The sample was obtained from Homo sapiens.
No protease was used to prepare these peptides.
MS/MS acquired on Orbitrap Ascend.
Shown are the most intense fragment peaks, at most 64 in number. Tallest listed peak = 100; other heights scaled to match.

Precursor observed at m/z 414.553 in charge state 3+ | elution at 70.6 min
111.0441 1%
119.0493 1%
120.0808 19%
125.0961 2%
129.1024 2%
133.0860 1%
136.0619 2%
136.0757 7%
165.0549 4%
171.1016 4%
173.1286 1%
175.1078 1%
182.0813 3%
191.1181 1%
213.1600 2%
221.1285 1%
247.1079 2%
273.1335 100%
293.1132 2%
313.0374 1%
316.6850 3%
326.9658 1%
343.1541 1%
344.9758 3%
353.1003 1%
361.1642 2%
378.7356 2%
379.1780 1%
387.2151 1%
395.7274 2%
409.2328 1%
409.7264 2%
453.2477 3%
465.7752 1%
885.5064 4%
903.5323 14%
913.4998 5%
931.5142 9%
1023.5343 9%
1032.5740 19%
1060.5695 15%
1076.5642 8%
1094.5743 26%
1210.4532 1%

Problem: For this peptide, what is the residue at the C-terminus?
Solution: Residue: tyrosine (Y).

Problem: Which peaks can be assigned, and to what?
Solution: 182.0813 = y1 +Y | 1023.5343 = y7 | 1094.5743 = y8 +A | 316.6850 = b5++ | 409.7264 = b6++ +W | 1060.5695 = b8 +IE | 293.1132 = y2-H2O | 1076.5642 = y8-H2O | 191.1181 = a2 | 1032.5740 = a8 | 120.0808 = Imm-F | 136.0757 = Imm-Y

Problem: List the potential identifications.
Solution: FATRRWIEY (confidence 99%)

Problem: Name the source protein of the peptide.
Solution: Lysine-specific demethylase 4A (KDM4A, O75164), residues 291 to 299.

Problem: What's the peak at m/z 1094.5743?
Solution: The peak at m/z 1094.5743 comes from y8, that is, the last 8 residues (ATRRWIEY), charge 1+.

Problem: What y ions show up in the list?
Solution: y1, y7 and y8.

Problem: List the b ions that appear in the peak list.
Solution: b5, b6 and b8.